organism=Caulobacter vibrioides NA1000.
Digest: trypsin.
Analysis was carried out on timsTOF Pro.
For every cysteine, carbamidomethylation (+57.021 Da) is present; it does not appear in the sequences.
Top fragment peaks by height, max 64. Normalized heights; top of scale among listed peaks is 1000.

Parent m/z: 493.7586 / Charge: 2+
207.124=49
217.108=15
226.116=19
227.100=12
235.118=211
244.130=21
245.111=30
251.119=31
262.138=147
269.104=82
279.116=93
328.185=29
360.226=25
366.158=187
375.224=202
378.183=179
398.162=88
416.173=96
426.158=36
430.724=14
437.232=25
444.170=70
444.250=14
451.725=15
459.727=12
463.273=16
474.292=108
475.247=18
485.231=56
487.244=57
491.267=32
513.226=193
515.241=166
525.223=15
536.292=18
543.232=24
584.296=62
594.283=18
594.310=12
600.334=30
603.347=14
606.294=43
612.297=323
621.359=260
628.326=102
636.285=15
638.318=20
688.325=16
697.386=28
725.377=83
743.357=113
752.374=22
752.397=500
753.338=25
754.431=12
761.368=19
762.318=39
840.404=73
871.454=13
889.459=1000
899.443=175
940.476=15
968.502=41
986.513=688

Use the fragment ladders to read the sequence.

From precursor m/z 493.7586 and charge 2+, the neutral mass comes to 985.503 Da.

With water plus a proton (19.018) as the starting point, the y ladder from the C-terminus reads:
y2 262.138: +243.120 = a gap that could be D + K, or G + W, or R + S
y3 375.224: +113.086 = L/I
y4 474.292: +99.068 = V
y5 621.359: +147.067 = F
y6 752.397: +131.038 = M
y7 889.459: +137.062 = H
Final y -> MH+: 97.05 = P

The b ladder begins at 1.007 (a proton) and is read from the N-terminus:
b2 235.118: +234.111 = a gap that could be A + Y, or F + S, or H + P
b3 366.158: +131.040 = M
b4 513.226: +147.068 = F
b5 612.297: +99.071 = V
b6 725.377: +113.080 = L/I
b7 840.404: +115.027 = D
Spacing between the final b ion and MH+ minus water: 128.10 = K

Peptide matched to the spectrum: PHMFVIDK, computed mass 985.506 Da. The mass differences alone cannot distinguish L from I.

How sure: high
Peak assignments:
y7: 889.459
precursor: 986.513
y6: 752.397
b5: 612.297
y5: 621.359
b2: 235.118
y3: 375.224
b4: 513.226
b3: 366.158
int. MFV: 378.183
int. HMFV: 515.241
y2: 262.138
y4: 474.292
int. HMF: 416.173
int. MF: 279.116
b6: 725.377
int. HM: 269.104
b7: 840.404
a5: 584.296
a4: 485.231
a2: 207.124
int. MFVI: 491.267
int. MF-CO: 251.119
y2-NH3: 245.111
int. VID: 328.185
a6: 697.386
int. FVI: 360.226
y2-H2O: 244.130
b5-H2O: 594.283
b2-H2O: 217.108
y5-H2O: 603.347
y7-H2O: 871.454